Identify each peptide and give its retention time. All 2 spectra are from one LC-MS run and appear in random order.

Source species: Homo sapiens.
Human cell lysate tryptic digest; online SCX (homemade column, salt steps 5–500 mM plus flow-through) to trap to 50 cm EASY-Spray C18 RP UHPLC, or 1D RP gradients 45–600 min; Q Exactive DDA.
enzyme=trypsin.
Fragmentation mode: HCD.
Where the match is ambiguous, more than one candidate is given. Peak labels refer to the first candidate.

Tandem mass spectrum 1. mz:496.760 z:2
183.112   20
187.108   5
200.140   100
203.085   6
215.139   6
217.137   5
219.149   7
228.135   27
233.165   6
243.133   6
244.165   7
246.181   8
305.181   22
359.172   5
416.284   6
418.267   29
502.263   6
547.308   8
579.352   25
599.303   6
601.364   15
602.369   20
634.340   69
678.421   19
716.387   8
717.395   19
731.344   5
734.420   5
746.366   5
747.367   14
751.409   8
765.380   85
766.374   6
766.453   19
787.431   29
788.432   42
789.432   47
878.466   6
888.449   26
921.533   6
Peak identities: a2 (200.140), int(Q[Deamidated]L-CO) (215.139), b2 (228.135), int(Q[Deamidated]L) (243.133), y3 (305.181), b3 (359.172), y4 (418.267), y5 (547.308), y6 (634.340), y7-H2O (747.367), y7 (765.380), y8 (878.466)
Call: NLMSQ[Deamidated]LGTK
Probability correct: 99%
Lower-ranked matches: none close
Recorded at 77.9 min

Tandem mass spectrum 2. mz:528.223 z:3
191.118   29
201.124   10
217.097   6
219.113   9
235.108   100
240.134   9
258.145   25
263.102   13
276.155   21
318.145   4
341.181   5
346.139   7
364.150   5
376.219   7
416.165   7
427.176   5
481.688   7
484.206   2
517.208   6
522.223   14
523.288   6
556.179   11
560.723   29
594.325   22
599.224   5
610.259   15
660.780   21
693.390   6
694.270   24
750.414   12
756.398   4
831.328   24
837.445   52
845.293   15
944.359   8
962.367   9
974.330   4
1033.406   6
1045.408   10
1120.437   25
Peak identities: int(TV) (201.124), a2 (235.108), y2-H2O (258.145), b2 (263.102), y2 (276.155), b3-H2O (346.139), b3 (364.150), y7²⁺ (416.165), int(SAMH) (427.176), y8²⁺ (481.688), y9²⁺ (517.208), y4 (522.223), y10²⁺ (560.723), y11²⁺ (610.259), y12²⁺ (660.780), y6 (694.270), y7 (831.328), y8-H2O (944.359), y8 (962.367), y9 (1033.406), y10 (1120.437)
Call: DFTVSAMHGDMDQ[Deamidated]K
Probability correct: 99%
Lower-ranked matches: none close
Recorded at 73.0 min